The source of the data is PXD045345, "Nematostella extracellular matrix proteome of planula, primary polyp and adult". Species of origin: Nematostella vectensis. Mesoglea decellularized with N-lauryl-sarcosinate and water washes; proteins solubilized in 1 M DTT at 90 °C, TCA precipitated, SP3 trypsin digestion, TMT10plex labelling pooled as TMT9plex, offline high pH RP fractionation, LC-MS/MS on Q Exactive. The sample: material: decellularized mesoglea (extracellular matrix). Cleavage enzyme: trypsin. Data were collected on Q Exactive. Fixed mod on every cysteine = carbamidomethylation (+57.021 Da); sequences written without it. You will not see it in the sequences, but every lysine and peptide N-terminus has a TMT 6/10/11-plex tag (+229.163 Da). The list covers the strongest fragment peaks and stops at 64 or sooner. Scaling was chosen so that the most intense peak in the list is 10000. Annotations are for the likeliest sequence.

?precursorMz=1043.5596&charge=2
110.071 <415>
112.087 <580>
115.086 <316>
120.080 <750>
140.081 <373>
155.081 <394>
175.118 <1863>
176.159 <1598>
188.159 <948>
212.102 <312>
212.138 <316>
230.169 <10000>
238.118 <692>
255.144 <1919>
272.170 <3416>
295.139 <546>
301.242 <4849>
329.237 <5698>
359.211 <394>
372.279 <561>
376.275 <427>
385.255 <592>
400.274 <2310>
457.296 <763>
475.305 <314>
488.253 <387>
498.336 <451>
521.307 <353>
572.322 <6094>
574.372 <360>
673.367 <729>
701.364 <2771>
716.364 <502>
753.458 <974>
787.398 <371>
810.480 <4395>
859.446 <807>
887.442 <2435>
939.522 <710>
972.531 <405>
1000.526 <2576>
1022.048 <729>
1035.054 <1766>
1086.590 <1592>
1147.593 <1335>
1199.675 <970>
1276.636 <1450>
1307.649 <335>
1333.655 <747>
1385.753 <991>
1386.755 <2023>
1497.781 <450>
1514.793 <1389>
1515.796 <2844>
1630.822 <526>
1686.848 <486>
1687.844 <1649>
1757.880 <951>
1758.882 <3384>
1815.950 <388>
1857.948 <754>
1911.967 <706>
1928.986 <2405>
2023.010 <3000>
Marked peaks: 175.118 is y_1+ | 272.170 is y_2+ | 385.255 is y_3+ | 498.336 is y_4+ | 753.458 is y_7+ | 810.480 is y_8+ | 939.522 is y_9+ | 1086.590 is y_10+ | 1199.675 is y_11+ | 1385.753 is y_12+ | 1514.793 is y_13+ | 1686.848 is y_15+ | 1757.880 is y_16+ | 329.237 is b_1+ | 400.274 is b_2+ | 457.296 is b_3+ | 572.322 is b_4+ | 701.364 is b_5+ | 887.442 is b_6+ | 1000.526 is b_7+ | 1147.593 is b_8+ | 1276.636 is b_9+ | 1333.655 is b_10+ | 255.144 is y_2-NH3+ | 301.242 is a_1+ | 372.279 is a_2+ | 673.367 is a_5+ | 859.446 is a_6+ | 972.531 is a_7+ | 1035.054 is parent-NH3++ | 155.081 is GP internal | 212.102 is GPG internal | 112.087 is immonium R-NH3 | 120.080 is immonium F | 230.169 is tag ion
First choice: VAGDEWLFEGPGTLIPR (99%)
Formula: C94[13C]4H149N22[15N]O27
Calculated monoisotopic mass: 2085.1098 Da
Error: -2.5 ppm
Intensity explained: 71%
Bonds covered: 14 of 16
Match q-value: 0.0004
From protein: Major vault protein (NEMVEDRAFT_v1g190506, A7SJL4)
Position in protein: 142-158
Organism: Nematostella vectensis
Residues whose order the peaks leave open: P11-T13